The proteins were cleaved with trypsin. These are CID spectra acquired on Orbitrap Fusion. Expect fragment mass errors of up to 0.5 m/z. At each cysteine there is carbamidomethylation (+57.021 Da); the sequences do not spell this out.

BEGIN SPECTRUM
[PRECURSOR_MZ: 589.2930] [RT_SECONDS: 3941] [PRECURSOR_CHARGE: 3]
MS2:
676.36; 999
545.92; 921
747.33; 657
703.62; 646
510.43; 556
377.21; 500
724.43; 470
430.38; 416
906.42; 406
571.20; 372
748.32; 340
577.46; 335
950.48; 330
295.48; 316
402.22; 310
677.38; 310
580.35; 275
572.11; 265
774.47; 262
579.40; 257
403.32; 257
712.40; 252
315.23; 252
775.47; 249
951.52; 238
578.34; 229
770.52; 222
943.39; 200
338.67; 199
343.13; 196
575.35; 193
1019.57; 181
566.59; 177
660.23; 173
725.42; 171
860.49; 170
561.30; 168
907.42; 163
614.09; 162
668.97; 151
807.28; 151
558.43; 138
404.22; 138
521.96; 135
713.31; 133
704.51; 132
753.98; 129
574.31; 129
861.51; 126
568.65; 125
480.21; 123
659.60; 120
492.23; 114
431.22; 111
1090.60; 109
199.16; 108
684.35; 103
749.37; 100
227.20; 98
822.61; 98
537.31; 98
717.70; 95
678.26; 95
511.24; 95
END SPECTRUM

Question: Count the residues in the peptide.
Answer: 17 residues long.

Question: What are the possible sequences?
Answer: GGDLSYDVVIASPDAMR - very strong, 99%

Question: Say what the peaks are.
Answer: y3+ at 377.21; y4+ at 492.23; y6+ at 676.36; y6++ at 338.67; y7+ at 747.33; y8+ at 860.49; y9++ at 480.21; y12++ at 668.97; y13++ at 712.40; b4+ at 343.13; b8+ at 807.28; b9+ at 906.42; b10+ at 1019.57; b10++ at 510.43; b11+ at 1090.60; b11++ at 545.92; b12-H2O++ at 580.35; a4+ at 315.23; a5+ at 402.22; y6+ 13C at 677.38; y7+ 13C at 748.32; b9+ 13C at 907.42

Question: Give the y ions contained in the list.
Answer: y3, y4, y6, y7, y8, y9, y12 and y13.

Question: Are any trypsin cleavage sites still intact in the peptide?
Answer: None were missed.

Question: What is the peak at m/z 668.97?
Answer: The ion observed at m/z 668.97 is y12++. It represents the last 12 residues (YDVVIASPDAMR), charge 2+.